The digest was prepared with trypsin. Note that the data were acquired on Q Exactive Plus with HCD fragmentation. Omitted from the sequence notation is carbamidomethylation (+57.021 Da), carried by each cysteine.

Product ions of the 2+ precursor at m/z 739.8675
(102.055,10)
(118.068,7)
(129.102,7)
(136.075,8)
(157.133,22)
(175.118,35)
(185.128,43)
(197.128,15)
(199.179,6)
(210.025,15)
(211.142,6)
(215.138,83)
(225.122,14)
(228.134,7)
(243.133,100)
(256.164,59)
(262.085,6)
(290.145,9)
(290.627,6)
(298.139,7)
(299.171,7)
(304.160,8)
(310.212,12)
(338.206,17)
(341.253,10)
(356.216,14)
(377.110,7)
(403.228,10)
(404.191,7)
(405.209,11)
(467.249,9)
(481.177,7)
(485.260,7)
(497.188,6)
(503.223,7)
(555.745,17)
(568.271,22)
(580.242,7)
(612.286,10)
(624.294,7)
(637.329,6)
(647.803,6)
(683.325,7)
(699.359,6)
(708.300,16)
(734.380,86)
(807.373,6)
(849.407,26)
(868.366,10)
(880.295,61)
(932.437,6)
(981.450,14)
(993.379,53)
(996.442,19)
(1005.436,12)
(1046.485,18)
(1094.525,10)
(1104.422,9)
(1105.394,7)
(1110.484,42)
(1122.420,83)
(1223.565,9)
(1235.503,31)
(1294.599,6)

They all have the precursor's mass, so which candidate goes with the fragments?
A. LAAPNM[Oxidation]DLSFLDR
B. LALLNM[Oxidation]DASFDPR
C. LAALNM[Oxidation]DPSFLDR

C (LAALNM[Oxidation]DPSFLDR). Count the b and y ions that match: 11 for A, 7 for B and 16 for C.

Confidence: 99%
Peak identities: 157.133 = a2; 175.118 = y1; 185.128 = b2; 256.164 = b3; 290.145 = y2; 299.171 = ALN internal; 377.110 = NM[Oxidation]D internal; 403.228 = y3; 555.745 = y9++; 612.286 = y10++; 637.329 = y5; 647.803 = y11++; 683.325 = y12++; 734.380 = y6; 849.407 = y7; 932.437 = y8-CH4SO; 996.442 = y8; 1046.485 = y9-CH4SO; 1110.484 = y9; 1223.565 = y10; 1294.599 = y11